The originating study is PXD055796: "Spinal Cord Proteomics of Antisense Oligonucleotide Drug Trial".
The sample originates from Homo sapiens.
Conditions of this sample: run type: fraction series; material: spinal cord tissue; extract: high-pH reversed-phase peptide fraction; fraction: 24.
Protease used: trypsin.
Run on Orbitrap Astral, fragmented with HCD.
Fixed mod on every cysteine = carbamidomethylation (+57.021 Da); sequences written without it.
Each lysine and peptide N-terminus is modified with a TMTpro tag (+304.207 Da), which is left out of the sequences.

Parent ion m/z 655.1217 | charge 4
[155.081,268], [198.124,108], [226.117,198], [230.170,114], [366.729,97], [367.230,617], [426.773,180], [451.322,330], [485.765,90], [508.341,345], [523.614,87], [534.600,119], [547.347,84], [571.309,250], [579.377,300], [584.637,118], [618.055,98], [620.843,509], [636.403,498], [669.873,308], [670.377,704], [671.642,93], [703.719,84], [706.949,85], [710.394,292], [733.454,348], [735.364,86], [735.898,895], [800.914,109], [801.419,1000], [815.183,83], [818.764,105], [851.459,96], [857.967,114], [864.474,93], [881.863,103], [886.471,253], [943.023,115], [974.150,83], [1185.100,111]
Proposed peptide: KDCEVVMMIGLPGAGK
Match probability: 99%
Mods: only the fixed ones
Mass error: -1.8 ppm
Explained intensity: 72%
Bond coverage: 13 of 15
Source protein: Heterogeneous nuclear ribonucleoprotein U (HNRNPU, Q00839)
Location: 495-510
What each peak is: 155.08 (int. PG), 226.12 (int. PGA), 367.23 (y5^2+), 426.77 (b2^2+), 451.32 (y1), 508.34 (y2), 571.31 (b4^2+), 579.38 (y3), 620.84 (b5^2+), 636.40 (y4), 670.38 (b6^2+), 733.45 (y5), 735.90 (b7^2+), 801.42 (b8^2+), 857.97 (b9^2+), 886.47 (b10^2+), 943.02 (b11^2+)